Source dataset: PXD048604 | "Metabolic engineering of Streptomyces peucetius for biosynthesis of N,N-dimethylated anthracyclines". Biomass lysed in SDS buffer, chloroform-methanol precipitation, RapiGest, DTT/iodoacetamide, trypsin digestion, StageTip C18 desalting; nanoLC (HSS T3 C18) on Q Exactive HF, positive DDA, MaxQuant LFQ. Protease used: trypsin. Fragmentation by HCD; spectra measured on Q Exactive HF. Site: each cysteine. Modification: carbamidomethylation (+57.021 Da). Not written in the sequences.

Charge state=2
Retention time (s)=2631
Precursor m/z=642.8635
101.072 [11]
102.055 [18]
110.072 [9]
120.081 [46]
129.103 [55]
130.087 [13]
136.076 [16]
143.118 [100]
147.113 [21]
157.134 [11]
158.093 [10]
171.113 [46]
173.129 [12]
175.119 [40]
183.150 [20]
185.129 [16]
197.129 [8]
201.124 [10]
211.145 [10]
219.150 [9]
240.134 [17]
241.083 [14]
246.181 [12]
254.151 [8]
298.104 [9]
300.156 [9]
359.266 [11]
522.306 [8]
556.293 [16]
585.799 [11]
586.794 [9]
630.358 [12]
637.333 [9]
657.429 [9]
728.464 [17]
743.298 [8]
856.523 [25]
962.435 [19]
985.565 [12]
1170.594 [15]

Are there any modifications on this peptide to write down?
No modification to report.

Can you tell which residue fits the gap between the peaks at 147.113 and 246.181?
The spacing of 99.068 matches valine (V), whose residue mass is 99.068.

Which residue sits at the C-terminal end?
K (lysine).

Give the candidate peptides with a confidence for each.
GIEEGAANALLVK - 99%

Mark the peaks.
ion	m/z
y1	147.113
y2	246.181
y3	359.266
y6	657.429
y7	728.464
y9	856.523
y10	985.565
b2	171.113
b3	300.156
y1-H2O	129.103
y1-NH3	130.087
a2	143.118
E immonium	102.055